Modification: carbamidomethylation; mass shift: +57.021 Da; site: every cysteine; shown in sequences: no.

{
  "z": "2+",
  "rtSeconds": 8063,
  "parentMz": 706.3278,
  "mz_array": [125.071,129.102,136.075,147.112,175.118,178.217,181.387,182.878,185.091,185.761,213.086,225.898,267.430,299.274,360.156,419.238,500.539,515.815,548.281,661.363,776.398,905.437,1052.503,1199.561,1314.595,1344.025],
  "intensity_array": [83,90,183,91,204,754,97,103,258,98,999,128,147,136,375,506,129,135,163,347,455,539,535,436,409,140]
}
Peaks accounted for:
y1: 175.118
y3: 419.238
y4: 548.281
y5: 661.363
y6: 776.398
y7: 905.437
y8: 1052.503
y9: 1199.561
y10: 1314.595
b2: 213.086
b3: 360.156
a2: 185.091
Likeliest peptide: PDFFEDLEPFR
Confidence: 0.99
Theoretical neutral mass: 1410.6456 Da
Mass error: -3.2 ppm
Share of listed intensity explained: 69%
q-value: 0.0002
Protein: Calnexin (CANX, P27824)
Position in protein: 405-415
Taxon: Homo sapiens
Precursor neutral mass: 1410.641 Da
Termini: one end was not made by the enzyme

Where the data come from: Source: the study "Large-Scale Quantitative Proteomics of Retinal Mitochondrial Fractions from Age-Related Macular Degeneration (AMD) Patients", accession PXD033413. Organism(s): Homo sapiens. Cleavage enzyme: trypsin. Run on Orbitrap Fusion Lumos.